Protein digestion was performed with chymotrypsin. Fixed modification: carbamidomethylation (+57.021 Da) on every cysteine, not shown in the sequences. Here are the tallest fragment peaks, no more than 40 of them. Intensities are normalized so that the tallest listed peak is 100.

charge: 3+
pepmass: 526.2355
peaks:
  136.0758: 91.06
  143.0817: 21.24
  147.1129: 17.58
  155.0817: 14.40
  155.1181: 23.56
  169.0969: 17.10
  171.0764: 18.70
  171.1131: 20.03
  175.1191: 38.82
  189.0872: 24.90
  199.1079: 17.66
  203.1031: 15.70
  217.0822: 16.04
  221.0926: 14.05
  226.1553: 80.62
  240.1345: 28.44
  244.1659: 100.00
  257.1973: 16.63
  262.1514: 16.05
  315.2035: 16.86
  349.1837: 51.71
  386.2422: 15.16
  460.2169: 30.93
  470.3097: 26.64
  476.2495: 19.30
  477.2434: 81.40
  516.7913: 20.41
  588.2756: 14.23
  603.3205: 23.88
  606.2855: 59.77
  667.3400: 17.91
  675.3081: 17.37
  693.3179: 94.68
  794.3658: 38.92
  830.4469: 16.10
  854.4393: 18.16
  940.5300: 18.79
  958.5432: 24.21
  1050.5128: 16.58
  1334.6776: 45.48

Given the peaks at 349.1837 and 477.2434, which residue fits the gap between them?
The gap comes to 128.0597. The residue that fits is glutamine (Q), residue mass 128.0586.

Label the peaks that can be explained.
{"175.1191": "y1", "262.1514": "y2", "349.1837": "y3", "477.2434": "y4", "606.2855": "y5", "693.3179": "y6", "794.3658": "y7", "221.0926": "b2", "460.2169": "y4-NH3", "588.2756": "y5-H2O", "675.3081": "y6-H2O", "171.0764": "internal TS-H2O", "189.0872": "internal TS", "217.0822": "internal ES", "136.0758": "imm(Y)"}

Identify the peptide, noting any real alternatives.
  YGM[Oxidation]KESATSEQSSR (0.99)